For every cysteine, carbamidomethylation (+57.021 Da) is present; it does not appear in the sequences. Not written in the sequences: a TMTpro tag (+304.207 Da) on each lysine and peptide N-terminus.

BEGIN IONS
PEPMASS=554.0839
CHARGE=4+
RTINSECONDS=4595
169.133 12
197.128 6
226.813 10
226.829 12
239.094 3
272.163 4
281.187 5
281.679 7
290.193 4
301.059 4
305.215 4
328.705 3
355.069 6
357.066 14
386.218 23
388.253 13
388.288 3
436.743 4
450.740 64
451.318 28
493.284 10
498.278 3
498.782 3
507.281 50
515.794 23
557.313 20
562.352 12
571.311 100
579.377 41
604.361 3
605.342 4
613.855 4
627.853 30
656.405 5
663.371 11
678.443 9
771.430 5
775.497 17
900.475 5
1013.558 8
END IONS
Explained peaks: b7++ = 571.311, b5++ = 450.740, b6++ = 507.281, y2 = 579.377, b8++ = 627.853, y1 = 451.318, b4++ = 386.218, y4 = 775.497, y4++ = 388.253, int(PV-CO) = 169.133, y2-NH3 = 562.352, b9++ = 663.371, y3 = 678.443, b6 = 1013.558, y2-NH3++ = 281.679, int(PV) = 197.128, b3 = 656.405, b4 = 771.430, b5 = 900.475, b2++ = 272.163, y2++ = 290.193, tag ion = 305.215, b3++ = 328.705, b6-H2O++ isotope = 498.782, b6-H2O++ = 498.278
Proposed sequence: THIDELQLALPVQK
P(correct): 0.99
PTMs: only the fixed ones
Formula: C88[13C]14H171N21[15N]4O28
Theoretical neutral mass: 2212.3076 Da
Error: -0.5 ppm
Bond coverage: 12 of 13
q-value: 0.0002
Protein match: AsmA-like C-terminal domain-containing protein (Bd2199, Q6ML23)
Taxon: Bdellovibrio bacteriovorus

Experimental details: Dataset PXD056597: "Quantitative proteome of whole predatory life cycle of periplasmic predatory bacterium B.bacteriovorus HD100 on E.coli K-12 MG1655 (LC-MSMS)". The sample is from Bdellovibrio bacteriovorus HD100. Experimental condition: strain: HD100 and K-12 MG1655; material: cell pellet; genotype: wild type; medium: Ca/HEPES buffer. The proteins underwent trypsin digestion. Data were collected on Orbitrap Fusion Lumos.